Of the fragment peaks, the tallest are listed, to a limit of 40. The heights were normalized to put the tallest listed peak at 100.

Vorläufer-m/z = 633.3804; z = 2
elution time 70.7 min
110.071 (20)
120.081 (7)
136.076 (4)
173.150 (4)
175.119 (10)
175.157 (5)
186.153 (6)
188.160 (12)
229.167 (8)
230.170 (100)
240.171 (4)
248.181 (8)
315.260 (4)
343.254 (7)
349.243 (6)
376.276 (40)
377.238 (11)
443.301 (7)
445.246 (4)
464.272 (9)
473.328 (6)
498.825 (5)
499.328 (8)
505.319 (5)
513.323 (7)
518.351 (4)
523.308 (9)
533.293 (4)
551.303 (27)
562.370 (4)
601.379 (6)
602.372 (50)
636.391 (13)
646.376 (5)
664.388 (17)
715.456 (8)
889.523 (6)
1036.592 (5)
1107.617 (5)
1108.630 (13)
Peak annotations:
  376.276 y1
  473.328 y2
  602.372 y3
  889.523 y6
  377.238 b1
  464.272 b2
  664.388 b4
  646.376 b4-H2O
  349.243 a1
  636.391 a4
  120.081 imm(F)
  230.170 tag ion
Peptide: (tmt)-FSVTEPK(tmt), probability 75%; alternatively another sequence or form, probability 25%

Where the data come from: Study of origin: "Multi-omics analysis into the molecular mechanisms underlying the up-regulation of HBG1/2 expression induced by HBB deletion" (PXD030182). The sample derives from Homo sapiens. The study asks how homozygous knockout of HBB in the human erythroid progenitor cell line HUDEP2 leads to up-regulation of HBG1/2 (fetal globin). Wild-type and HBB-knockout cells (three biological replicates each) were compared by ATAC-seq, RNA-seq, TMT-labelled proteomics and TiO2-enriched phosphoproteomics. The protease used was trypsin. The spectra come from LTQ Orbitrap, and fragmentation was by HCD.